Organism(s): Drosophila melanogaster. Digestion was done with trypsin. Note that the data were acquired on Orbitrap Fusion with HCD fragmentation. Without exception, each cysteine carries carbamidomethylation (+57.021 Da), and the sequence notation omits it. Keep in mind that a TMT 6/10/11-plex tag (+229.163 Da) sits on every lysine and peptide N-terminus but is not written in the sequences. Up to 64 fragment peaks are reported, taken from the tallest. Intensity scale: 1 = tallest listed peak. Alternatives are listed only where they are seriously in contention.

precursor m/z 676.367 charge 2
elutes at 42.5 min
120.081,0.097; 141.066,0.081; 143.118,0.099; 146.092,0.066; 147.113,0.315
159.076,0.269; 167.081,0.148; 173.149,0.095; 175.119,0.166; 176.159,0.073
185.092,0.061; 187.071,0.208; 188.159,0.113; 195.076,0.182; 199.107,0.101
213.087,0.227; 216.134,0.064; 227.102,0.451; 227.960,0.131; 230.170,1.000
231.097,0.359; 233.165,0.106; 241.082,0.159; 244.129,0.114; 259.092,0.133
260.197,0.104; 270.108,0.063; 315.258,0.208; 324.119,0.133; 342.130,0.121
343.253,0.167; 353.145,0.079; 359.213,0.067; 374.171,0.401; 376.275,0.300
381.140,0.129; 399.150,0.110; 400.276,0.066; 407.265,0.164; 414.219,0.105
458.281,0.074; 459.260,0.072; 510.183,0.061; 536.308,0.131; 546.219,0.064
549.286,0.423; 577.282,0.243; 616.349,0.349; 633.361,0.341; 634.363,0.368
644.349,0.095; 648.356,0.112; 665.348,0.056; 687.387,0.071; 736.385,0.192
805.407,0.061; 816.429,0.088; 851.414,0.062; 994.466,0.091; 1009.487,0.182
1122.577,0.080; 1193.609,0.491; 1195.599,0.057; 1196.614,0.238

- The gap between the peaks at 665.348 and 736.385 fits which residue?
  Observed difference: 71.037. Matching residue: alanine (A). Residue mass: 71.037.

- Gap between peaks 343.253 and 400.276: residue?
  For a gap of 57.023, the match is glycine (G), with residue mass 57.021.

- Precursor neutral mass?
  It comes to 1350.719 Da, via (m/z − 1.00728) × 2.

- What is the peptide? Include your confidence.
  1. LGTDAECK (confidence 99%)

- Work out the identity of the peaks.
  230.170 (intact tag), 315.258 (a1+), 343.253 (b1+), 376.275 (y1+), 400.276 (b2+), 536.308 (y2+), 616.349 (b4+), 665.348 (y3+), 687.387 (b5+), 736.385 (y4+), 816.429 (b6+), 851.414 (y5+), 1009.487 (y7+)